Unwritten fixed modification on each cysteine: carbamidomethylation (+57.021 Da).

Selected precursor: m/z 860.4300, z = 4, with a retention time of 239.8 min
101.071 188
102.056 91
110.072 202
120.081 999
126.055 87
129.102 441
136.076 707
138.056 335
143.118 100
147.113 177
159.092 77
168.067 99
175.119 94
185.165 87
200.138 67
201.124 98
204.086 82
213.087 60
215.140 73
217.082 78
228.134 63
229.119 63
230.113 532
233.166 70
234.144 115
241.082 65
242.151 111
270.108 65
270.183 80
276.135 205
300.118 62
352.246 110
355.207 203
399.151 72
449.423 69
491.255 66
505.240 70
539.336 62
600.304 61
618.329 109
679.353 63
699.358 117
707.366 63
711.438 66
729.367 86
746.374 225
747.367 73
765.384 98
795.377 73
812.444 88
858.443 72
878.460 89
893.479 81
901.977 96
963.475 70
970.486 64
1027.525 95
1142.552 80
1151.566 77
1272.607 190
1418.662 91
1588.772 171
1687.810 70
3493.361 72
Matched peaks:
mz,ion
101.071,immonium Q
102.056,immonium E
110.072,immonium H
120.081,immonium F
129.102,y(1)-H2O
136.076,immonium Y
147.113,y(1)
200.138,y(2)-H2O
201.124,y(2)-NH3
217.082,int SE
228.134,int NL
230.113,int SAA
242.151,int LQ
270.183,int LVG
276.135,b(2)
355.207,y(3)
505.240,b(5)
539.336,y(5)
600.304,b(6)-H2O
618.329,b(6)
699.358,y(6)
729.367,b(8)-NH3
746.374,b(8)
812.444,y(7)
970.486,b(10)-NH3
1027.525,y(9)
1142.552,y(10)
1418.662,y(12)
1588.772,y(14)
Candidate sequences:
1. FQSAAIGALQEASEAYLVGLFEDTNLCAIHAK via the M+1 peak [fair]
2. FQSAAIGALQ[Deamidated]EASEAYLVGLFEDTNLCAIHAK [speculative]
The 1 Da shift has two readings: isotope or deamidation.
Taxon: Homo sapiens

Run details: The sample analysed here came from Homo sapiens. The sample: material: peripheral blood mononuclear cells; treatment: inflammatory stimulation plus dexamethasone; extract: nuclear proteins; method: Q Exactive LC-MS/MS. The protease used was trypsin. Frag. method: HCD.